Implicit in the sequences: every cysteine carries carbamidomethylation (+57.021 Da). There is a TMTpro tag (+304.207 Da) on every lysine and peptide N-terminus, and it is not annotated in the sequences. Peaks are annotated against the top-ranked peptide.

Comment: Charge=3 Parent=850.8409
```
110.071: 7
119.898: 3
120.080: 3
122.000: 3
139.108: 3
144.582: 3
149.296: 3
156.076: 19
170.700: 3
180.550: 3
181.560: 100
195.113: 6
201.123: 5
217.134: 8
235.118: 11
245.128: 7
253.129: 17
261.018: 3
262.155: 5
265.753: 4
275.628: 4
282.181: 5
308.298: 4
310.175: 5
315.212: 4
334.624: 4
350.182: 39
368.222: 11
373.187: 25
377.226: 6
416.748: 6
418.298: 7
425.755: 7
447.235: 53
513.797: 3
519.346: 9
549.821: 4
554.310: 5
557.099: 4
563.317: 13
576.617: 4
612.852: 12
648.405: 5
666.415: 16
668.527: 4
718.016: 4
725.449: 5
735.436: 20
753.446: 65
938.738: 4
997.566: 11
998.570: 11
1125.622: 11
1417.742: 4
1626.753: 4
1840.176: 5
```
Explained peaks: 156.076 [y1]; 253.129 [y2]; 350.182 [y3]; 447.235 [y4]; 418.298 [b1]; 519.346 [b2]; 666.415 [b3]; 753.446 [b4]; 997.566 [b6]; 1125.622 [b7]; 235.118 [y2-H2O]; 648.405 [b3-H2O]; 735.436 [b4-H2O]; 725.449 [a4]; 195.113 [PP internal]; 201.123 [LS internal]; 217.134 [PF-CO internal]; 245.128 [PF internal]; 373.187 [PFQ internal]; 110.071 [H immonium]; 120.080 [F immonium]; 998.570 [b6 M+1]
Assignment: LTFSPFQVLSLLLVLQPPPH (99%)
Modifications: only the fixed ones
Monoisotopic mass: 2549.4946 Da
Explained intensity: 58%
Taxon: Homo sapiens
Order not fixed by the main ion series: P5-F6, V8-Q16

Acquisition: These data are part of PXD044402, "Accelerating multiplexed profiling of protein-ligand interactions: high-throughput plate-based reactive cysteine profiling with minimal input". The material is from Homo sapiens. The study develops a plate-based, low-input, 18-plex TMT reactive cysteine profiling platform and uses it to screen electrophile libraries and covalent drugs for cysteine engagement in native human cell proteomes. Compound-treated lysates are labelled with a desthiobiotin iodoacetamide probe, multiplexed with TMT, enriched on streptavidin and analysed by LC-MS/MS. HEK293T lysate (10–20 µg) treated with compounds (50 µM, 1 h), DBIA probe labelling, SP3 one-pot digestion (Lys-C/trypsin), TMT 18-plex labelling, streptavidin enrichment of probe-labelled cysteine peptides, fractionation, Orbitrap Eclipse LC-MS/MS. Recorded for this sample: strain: HEK293T; material: cell lysate; extract: DBIA-labelled cysteine peptides, streptavidin enrichment. Protease for the digest: trypsin. Precursors were fragmented using HCD; instrument: Orbitrap Eclipse.